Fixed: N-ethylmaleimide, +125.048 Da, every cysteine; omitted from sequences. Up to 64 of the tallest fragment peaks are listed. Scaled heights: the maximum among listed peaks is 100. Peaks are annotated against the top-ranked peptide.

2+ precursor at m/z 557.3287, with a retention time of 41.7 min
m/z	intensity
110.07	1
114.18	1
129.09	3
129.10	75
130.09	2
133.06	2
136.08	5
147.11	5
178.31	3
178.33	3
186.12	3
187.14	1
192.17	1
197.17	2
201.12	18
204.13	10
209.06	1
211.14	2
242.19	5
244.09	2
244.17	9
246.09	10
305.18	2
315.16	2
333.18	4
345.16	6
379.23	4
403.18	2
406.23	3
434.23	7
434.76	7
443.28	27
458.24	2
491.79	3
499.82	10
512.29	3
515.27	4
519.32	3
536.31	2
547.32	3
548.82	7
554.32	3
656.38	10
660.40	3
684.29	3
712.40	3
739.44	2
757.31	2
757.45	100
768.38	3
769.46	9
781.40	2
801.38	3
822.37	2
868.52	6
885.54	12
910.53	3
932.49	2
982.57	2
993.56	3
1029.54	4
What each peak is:
- y1, 147.11
- y2, 204.13
- y3, 333.18
- y4, 434.23
- y5, 547.32
- y6, 660.40
- y7, 757.45
- y7 2+, 379.23
- y8, 885.54
- y8 2+, 443.28
- y9 2+, 499.82
- b8, 910.53
- y1-H2O, 129.10
- y1-NH3, 130.09
- y2-H2O, 186.12
- y3-H2O, 315.16
- y7-H2O, 739.44
- y8-NH3, 868.52
- y8-NH3 2+, 434.76
- a2, 201.12
- prec-NH3 2+, 548.82
- internal-PL, 211.14
- internal-IK, 242.19
- internal-PLITE, 554.32
Match: DIKPLITEGK - 99%
Modifications: none | Formula: C50H88N12O16 | Monoisotopic mass: 1112.6441 Da | Precursor error: -1.1 ppm | Matched intensity: 72% | Bonds covered: 9 of 9
Likely also present: MNVLHITGTK, charge 2, m/z 557.31; its peaks: b2 246.09, b3 345.16, y4 406.23, y6 656.38, y7 769.46, y9 982.57

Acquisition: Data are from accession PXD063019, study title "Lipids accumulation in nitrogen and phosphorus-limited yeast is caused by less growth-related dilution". Species in the dataset: Yarrowia lipolytica and Rhodotorula toruloides. Peptides were generated by digestion with trypsin. Fragmented by HCD.